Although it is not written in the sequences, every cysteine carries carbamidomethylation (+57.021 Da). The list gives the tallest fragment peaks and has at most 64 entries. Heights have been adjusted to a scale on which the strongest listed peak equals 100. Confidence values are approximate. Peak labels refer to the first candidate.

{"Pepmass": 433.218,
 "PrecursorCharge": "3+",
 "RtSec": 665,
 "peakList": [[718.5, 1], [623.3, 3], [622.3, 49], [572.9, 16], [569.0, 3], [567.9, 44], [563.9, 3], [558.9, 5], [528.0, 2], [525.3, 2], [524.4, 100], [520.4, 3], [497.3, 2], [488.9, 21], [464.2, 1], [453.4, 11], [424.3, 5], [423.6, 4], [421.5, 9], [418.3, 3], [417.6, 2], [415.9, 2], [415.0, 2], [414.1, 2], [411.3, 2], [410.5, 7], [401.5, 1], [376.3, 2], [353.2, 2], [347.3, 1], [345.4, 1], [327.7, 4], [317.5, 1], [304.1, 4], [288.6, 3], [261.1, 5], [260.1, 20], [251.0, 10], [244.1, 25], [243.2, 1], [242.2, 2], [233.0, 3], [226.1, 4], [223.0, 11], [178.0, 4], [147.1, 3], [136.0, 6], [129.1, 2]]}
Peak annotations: 129.1 (y1-18); 147.1 (y1); 223.0 (a2); 251.0 (b2); 411.3 (b8^2+); 417.6 (y7^2+); 453.4 (y8^2+); 488.9 (y9^2+); 524.4 (y10^2+); 567.9 (y11^2+)
Candidate: YSAAAEEVRSSK 0.99
Modifications: none; Monoisotopic mass: 1296.6310 Da; Matched intensity: 49%; Bonds covered: 7 of 11; Protein match: Uncharacterized protein YfjA (yfjA, O31558); Location: 13-24; Taxon: Bacillus subtilis; Order not shown by the fragments: E6-V8, R9-S11

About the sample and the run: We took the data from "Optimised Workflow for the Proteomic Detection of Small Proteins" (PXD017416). The biological material was derived from Bacillus subtilis subsp. subtilis str. 168. Sample conditions: strain: 168 trp+; material: cells (intracellular proteins); extract: Lys-C digest; method: LTQ Orbitrap Elite, CID. Fragmentation: CID. Fragment tolerance: 0.5 m/z.